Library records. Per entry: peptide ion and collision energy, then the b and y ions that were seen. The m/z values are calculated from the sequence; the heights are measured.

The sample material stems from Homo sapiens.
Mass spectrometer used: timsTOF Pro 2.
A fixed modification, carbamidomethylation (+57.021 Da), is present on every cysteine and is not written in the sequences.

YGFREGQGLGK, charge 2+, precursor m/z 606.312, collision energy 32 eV
204.1343	100	y2
374.2398	41	y4
524.2616	33	b4
559.3198	62	y6
653.3042	50	b5
688.3624	41	y7
710.3256	66	b6
838.3842	36	b7
844.4636	39	y8
895.4057	45	b8
991.5320	51	y9
1008.4897	27	b9
1065.5112	49	b10

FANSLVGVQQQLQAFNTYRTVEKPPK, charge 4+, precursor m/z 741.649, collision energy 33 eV
219.1128	40	b2
333.1557	51	b3
341.2183	36	y3
420.1878	26	b4
533.2719	39	b5
598.3559	17	y5
609.8457	24	y10(2+)
632.3402	36	b6
666.8671	37	y11(2+)
689.3617	64	b7
697.4243	26	y6
740.4014	50	y12(2+)
775.9199	44	y13(2+)
788.4301	21	b8
798.4720	32	y7
839.9492	100	y14(2+)
896.4912	67	y15(2+)
916.4887	15	b9
960.5205	36	y16(2+)
1024.5498	33	y17(2+)
1088.5791	24	y18(2+)
1166.6240	22	y20(2+)
1172.6058	25	b11
1285.6899	7	b12

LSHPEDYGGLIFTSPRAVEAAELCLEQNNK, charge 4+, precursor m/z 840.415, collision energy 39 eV
338.1823	76	b3
453.2109	55	y7(2+)
503.2572	54	y4
509.7529	70	y8(2+)
564.2776	62	b5
632.2998	100	y5
745.3839	48	y6
905.4146	30	y7
921.4623	44	y16(2+)
956.4108	26	b9
970.9969	54	b18(2+)
1015.5022	63	y18(2+)
1018.4986	43	y8
1035.5182	55	b19(2+)
1069.4949	50	b10
1089.0364	63	y19(2+)
1106.5553	79	b21(2+)
1145.5785	44	y20(2+)
1171.0765	78	b22(2+)
1182.5790	16	b11
1227.6187	37	b23(2+)
1307.6339	51	b24(2+)

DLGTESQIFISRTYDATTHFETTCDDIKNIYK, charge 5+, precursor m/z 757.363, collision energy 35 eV
229.1183	49	b2
286.1397	56	b3
310.1761	58	y2
387.1874	54	b4
389.7447	32	y6(2+)
423.2602	49	y3
447.2582	58	y7(2+)
504.7717	65	y8(2+)
516.2300	61	b5
537.3031	57	y4
603.2620	39	b6
635.3108	74	y10(2+)
665.3981	27	y5
674.3488	39	b12(2+)
685.8347	62	y11(2+)
750.3560	100	y12(2+)
823.8901	55	y13(2+)
892.4196	67	y14(2+)
893.5091	54	y7
942.9435	43	y15(2+)
949.9601	45	b17(2+)
991.4731	44	b9
1008.5360	22	y8
1028.9858	42	y17(2+)
1104.5571	38	b10
1168.5667	41	y9
1218.5548	28	y20(2+)
1445.6454	33	b25(2+)

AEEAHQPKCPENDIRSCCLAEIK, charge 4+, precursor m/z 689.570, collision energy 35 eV
382.1721	53	b7(2+)
401.1667	27	b4
446.2196	68	b8(2+)
526.2349	57	b9(2+)
538.2256	45	b5
625.3232	75	y10(2+)
639.2826	29	b11(2+)
666.2842	17	b6
696.3041	83	b12(2+)
733.3913	31	y6
739.8582	65	y12(2+)
753.8175	100	b13(2+)
763.3369	48	b7
852.9058	97	y14(2+)
891.4319	43	b8
932.9211	80	y15(2+)
1045.4950	57	y17(2+)
1051.4625	42	b9
1091.9568	74	b18(2+)
1148.4988	66	b19(2+)
1184.0173	67	b20(2+)
1248.5387	83	b21(2+)
1249.6392	37	y10

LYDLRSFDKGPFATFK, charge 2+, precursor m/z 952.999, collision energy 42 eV
466.2660	89	y4
767.4086	40	y7
895.5036	65	y8
1010.4942	50	b8
1010.5306	65	y9
1138.5891	54	b9
1195.6106	100	b10

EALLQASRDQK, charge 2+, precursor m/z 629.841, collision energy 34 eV
201.0870	26	b2
275.1714	94	y2
314.1711	100	b3
390.1983	31	y3
427.2551	27	b4
546.2994	32	y4
555.3137	15	b5
626.3508	14	b6
633.3315	30	y5
704.3686	75	y6
832.4272	69	y7
869.4839	27	b8
945.5112	53	y8
984.5109	65	b9
1058.5953	19	y9
1112.5695	10	b10

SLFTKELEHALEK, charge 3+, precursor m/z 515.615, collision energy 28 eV
389.2395	30	y3
449.2395	62	b4
460.2766	56	y4
548.8035	100	y9(2+)
578.8035	12	b10(2+)
597.3355	35	y5
599.3273	94	y10(2+)
635.3455	58	b11(2+)
672.8615	81	y11(2+)
699.8668	49	b12(2+)
706.3770	48	b6
726.3781	35	y6
819.4611	43	b7
839.4622	35	y7
968.5048	33	y8
1096.5997	42	y9

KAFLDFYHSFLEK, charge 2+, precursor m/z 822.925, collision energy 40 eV
276.1554	44	y2
347.2078	22	b3
389.2395	69	y3
460.2918	36	b4
575.3188	94	b5
623.3399	72	y5
760.3988	32	y6
885.4505	59	b7
923.4622	56	y7
1022.5094	100	b8
1070.5305	50	y8
1185.5575	48	y9
1256.6099	49	b10
1298.6416	70	y10
1445.7100	30	y11
1498.7366	33	b12

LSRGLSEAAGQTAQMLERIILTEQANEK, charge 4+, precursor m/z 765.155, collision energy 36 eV
390.1983	12	y3
407.7245	17	b8(2+)
443.2431	64	b9(2+)
461.2354	18	y4
466.7378	44	y8(2+)
471.7538	79	b10(2+)
527.3300	31	b5
535.7831	56	b11(2+)
586.3069	69	b12(2+)
589.2940	24	y5
614.3621	48	b6
621.8255	42	b13(2+)
685.8548	68	b14(2+)
718.3366	33	y6
722.3937	95	y12(2+)
743.4046	48	b7
751.3750	51	b15(2+)
807.9171	36	b16(2+)
814.4418	47	b8
819.3843	53	y7
844.4560	37	y14(2+)
885.4789	60	b9
908.4853	49	y15(2+)
932.4683	100	y8
942.5003	22	b10
944.0038	64	y16(2+)
950.4889	59	b18(2+)
994.5277	60	y17(2+)
1007.0309	57	b19(2+)
1045.5524	64	y9
1063.5730	61	b20(2+)
1070.5588	27	b11
1087.0677	40	y19(2+)
1120.1150	37	b21(2+)
1158.1049	44	y21(2+)
1158.6365	27	y10
1170.6388	17	b22(2+)
1171.6066	67	b12
1242.6437	36	b13

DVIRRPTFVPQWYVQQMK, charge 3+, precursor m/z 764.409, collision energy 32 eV
320.6981	56	b5(2+)
484.2878	72	b4
491.7444	34	y7(2+)
534.2704	64	y4
604.3000	72	y9(2+)
633.3389	44	y5
653.8343	55	y10(2+)
655.3724	100	b11(2+)
748.4120	77	b12(2+)
796.4022	30	y6
826.4187	81	y13(2+)
879.4779	58	b14(2+)
943.5072	87	b15(2+)
982.4815	42	y7
1007.5365	63	b16(2+)
1073.0568	44	b17(2+)
1207.5929	7	y9

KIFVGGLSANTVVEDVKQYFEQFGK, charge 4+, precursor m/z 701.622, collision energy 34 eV
240.1343	42	y4(2+)
351.2027	25	y3
389.2547	30	b3
488.3231	37	b4
544.8086	54	b11(2+)
545.3446	38	b5
587.7982	50	y9(2+)
594.3428	26	b12(2+)
602.3661	22	b6
608.3038	25	y5
637.3324	45	y10(2+)
694.8459	37	y11(2+)
715.4501	11	b7
755.3723	50	y6
759.3672	31	y12(2+)
802.4822	22	b8
808.9014	100	y13(2+)
858.4356	38	y14(2+)
873.5193	22	b9
908.9594	42	y15(2+)
918.4356	3	y7
965.9809	42	y16(2+)
987.5622	25	b10
1001.4995	37	y17(2+)
1045.0155	22	y18(2+)
1046.4941	18	y8
1088.6099	14	b11
1101.5575	19	y19(2+)
1174.5891	22	y9
1273.6576	9	y10
1286.7467	3	b13
1388.6844	20	y11
1616.7955	11	y13

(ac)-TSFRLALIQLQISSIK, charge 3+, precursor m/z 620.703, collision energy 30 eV
347.2289	23	y3
394.7475	43	y7(2+)
434.2609	45	y4
458.7767	35	y8(2+)
472.7818	46	b8(2+)
515.3188	41	y9(2+)
534.2671	20	b4
547.3450	30	y5
571.8608	18	y10(2+)
593.3531	36	b10(2+)
647.3511	23	b5
657.3824	12	b11(2+)
675.4036	100	y6
713.9245	30	b12(2+)
718.3882	50	b6
741.9719	20	y13(2+)
788.4876	49	y7
815.5062	39	y14(2+)
831.4723	78	b7
859.0222	44	y15(2+)
916.5462	50	y8
944.5564	59	b8
1029.6302	25	y9
1072.6150	7	b9
1142.7144	14	y10
1185.6990	14	b10
1313.7576	14	b11